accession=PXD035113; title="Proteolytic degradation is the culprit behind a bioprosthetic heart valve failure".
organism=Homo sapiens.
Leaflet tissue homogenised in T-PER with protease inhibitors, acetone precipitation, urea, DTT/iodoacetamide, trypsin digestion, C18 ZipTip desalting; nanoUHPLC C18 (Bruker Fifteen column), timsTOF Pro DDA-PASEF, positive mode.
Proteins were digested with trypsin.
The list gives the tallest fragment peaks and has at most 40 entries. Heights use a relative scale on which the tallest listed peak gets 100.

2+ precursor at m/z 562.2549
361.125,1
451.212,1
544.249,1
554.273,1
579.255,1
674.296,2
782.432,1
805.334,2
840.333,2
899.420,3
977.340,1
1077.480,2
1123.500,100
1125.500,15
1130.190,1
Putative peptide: (+57.02)-ARMEEMGSR
Match confidence: unlikely
Alternative assignments: ARM(+57.02)EEMGSR (unlikely); ARME(+57.02)EMGSR (unlikely)
The doubt is over which residue is modified.
Annotation for the leading candidate:
361.125,1 "n/a"
451.212,1 "n/a"
544.249,1 "n/a"
554.273,1 "n/a"
579.255,1 "y5"
674.296,2 "b5"
782.432,1 "n/a"
805.334,2 "b6"
840.333,2 "n/a"
899.420,3 "n/a"
977.340,1 "n/a"
1077.480,2 "n/a"
1123.500,100 "p"
1125.500,15 "n/a"
1130.190,1 "n/a"